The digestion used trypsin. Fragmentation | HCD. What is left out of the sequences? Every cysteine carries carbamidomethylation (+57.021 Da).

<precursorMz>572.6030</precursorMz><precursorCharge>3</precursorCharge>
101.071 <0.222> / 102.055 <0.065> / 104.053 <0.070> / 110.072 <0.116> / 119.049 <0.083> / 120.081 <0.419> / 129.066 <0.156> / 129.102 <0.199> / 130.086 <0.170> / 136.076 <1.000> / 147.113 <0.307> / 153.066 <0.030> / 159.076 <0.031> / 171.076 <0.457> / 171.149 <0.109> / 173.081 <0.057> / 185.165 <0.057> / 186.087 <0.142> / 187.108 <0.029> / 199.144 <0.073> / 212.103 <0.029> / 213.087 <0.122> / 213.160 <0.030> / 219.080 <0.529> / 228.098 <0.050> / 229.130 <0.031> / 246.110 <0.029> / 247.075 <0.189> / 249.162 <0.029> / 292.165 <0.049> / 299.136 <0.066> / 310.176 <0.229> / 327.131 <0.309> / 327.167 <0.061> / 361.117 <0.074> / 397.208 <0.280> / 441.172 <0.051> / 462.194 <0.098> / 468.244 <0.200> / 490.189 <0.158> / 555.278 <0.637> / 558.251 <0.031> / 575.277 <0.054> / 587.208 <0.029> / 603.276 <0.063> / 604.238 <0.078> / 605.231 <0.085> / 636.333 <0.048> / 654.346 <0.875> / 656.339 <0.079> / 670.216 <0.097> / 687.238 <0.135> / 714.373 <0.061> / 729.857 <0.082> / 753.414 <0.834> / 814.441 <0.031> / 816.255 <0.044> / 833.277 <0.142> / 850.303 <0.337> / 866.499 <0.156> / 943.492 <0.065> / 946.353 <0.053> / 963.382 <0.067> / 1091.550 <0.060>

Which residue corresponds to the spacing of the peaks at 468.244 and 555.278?
For a gap of 87.034, the match is serine (S), with residue mass 87.032.

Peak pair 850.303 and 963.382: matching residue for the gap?
Gap of 113.079 observed, consistent with residue mass 113.084 for leucine or isoleucine (L/I).

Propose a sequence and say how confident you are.
DMNPDNYLVVSASYK
Confidence: 99%

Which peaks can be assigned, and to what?
mz,ion
104.053,imm(M)
129.102,y1-H2O
130.086,y1-NH3
136.076,imm(Y)
147.113,y1
159.076,internal-SA
171.149,internal-VV-CO
185.165,internal-LV-CO
187.108,internal-VS
199.144,internal-VV
212.103,internal-NP
213.087,internal-PD
213.160,internal-LV
219.080,a2
228.098,internal-SAS-H2O
246.110,internal-SAS
247.075,b2
292.165,y2-H2O
310.176,y2
327.131,internal-NPD
361.117,b3
397.208,y3
441.172,internal-NPDN
468.244,y4
555.278,y5
603.276,internal-PDNYL
636.333,y6-H2O
654.346,y6
670.216,b6-NH3
687.238,b6
753.414,y7
833.277,b7-NH3
850.303,b7
866.499,y8
946.353,b8-NH3
963.382,b8

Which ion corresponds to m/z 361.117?
At m/z 361.117 the ion is b3, which denotes the first 3 residues (DMN), charge 1+.

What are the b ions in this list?
b2, b3, b6, b7 and b8.

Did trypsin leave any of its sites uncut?
None were missed.

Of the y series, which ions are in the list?
y1, y2, y3, y4, y5, y6, y7 and y8.